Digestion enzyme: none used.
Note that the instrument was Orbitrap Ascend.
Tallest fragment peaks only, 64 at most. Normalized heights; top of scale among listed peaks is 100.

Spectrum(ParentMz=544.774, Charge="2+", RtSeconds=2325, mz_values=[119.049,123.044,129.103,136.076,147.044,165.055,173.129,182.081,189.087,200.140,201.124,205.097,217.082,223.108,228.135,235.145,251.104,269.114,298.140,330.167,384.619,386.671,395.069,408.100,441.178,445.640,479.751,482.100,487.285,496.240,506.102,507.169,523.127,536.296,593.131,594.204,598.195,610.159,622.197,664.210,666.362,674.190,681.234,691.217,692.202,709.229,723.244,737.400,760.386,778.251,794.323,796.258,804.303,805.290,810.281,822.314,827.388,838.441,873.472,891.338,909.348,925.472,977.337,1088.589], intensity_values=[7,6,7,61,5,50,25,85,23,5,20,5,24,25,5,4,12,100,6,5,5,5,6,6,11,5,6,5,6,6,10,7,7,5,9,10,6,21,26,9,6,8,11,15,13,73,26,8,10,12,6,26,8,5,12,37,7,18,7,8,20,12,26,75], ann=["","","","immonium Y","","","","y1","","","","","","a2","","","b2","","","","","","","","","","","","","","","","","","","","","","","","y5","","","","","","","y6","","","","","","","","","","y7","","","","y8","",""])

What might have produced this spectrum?
YSTAQRVTY
Probability: 99%

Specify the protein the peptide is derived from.
PCI domain-containing protein 2 (PCID2, Q5JVF3), residues 204 to 212.

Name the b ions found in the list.
b2.

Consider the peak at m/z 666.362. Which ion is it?
m/z 666.362 corresponds to y5, i.e. the last 5 residues (QRVTY), charge 1+.

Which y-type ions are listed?
y1, y5, y6, y7 and y8.